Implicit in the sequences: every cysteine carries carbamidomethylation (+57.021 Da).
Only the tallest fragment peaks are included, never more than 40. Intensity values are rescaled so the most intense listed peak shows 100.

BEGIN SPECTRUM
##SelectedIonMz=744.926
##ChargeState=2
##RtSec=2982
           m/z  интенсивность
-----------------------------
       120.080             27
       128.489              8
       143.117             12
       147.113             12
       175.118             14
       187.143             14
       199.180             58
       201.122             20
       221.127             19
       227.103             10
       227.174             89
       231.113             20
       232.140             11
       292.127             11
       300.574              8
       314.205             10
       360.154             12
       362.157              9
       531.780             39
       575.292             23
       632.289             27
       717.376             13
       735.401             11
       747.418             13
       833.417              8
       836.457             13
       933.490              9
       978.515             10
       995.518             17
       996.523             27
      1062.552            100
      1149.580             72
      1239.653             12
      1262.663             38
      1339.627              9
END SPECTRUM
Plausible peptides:
  ILISPETNYLIGR (high, 99%)
Mods: none
Calculated monoisotopic mass: 1487.8348 Da
Protein match: Protein pid-5 (pid-5, Q9GUI6)
Protein positions: 732-744
Protein's organism: Caenorhabditis elegans
Neutral mass: 1487.837 Da
What each peak is:
  175.118 y1
  199.180 a2
  201.122 int(IS)
  227.103 int(PE)
  227.174 b2
  232.140 y2
  314.205 int(LIS)
  531.780 y9^2
  575.292 y10^2
  735.401 y6
  836.457 y7
  1062.552 y9
  1149.580 y10
  1262.663 y11

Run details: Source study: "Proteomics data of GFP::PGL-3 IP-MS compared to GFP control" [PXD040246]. Sampled organism(s): Caenorhabditis elegans. Conditions of this sample: material: embryos; treatment: heat stress (26 °C); extract: GFP-Trap immunoprecipitation. The protein sample was treated with trypsin for digestion. Spectra from Orbitrap Exploris 480, fragmentation method HCD.